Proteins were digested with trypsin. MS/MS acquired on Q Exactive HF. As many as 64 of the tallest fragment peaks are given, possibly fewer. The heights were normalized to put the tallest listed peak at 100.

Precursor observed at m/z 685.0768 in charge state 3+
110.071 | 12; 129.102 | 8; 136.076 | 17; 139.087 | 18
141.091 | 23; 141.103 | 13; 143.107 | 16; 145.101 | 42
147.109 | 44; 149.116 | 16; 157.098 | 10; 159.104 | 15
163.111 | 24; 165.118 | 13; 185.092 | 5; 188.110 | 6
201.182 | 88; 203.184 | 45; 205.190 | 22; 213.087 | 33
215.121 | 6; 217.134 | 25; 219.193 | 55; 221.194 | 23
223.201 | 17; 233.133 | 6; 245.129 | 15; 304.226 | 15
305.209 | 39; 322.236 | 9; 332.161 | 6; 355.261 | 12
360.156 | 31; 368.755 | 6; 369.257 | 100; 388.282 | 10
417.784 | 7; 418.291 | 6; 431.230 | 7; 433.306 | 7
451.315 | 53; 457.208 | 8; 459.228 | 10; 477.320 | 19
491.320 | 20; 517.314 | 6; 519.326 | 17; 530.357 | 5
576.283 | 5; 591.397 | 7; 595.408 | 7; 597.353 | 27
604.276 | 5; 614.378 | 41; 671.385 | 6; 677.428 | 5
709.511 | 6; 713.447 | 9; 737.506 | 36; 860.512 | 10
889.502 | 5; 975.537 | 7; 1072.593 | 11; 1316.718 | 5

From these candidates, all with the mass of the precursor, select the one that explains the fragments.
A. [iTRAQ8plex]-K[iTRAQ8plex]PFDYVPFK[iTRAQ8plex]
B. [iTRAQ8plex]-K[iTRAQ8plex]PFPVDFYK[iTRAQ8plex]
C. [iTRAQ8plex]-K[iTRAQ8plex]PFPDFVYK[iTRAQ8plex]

Which one? C, [iTRAQ8plex]-K[iTRAQ8plex]PFPDFVYK[iTRAQ8plex].

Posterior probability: 0.99
Identified fragments: 451.315 y1, 614.378 y2, 713.447 y3, 860.512 y4, 975.537 y5, 1072.593 y6, 1316.718 y8, 737.506 b1, 369.257 b1^2, 417.784 b2^2, 491.320 b3^2, 597.353 b5^2, 433.306 y1-18, 709.511 a1, 360.156 int FPD, 457.208 int PFPD, 604.276 int PFPDF, 136.076 immonium Y, 305.209 intact tag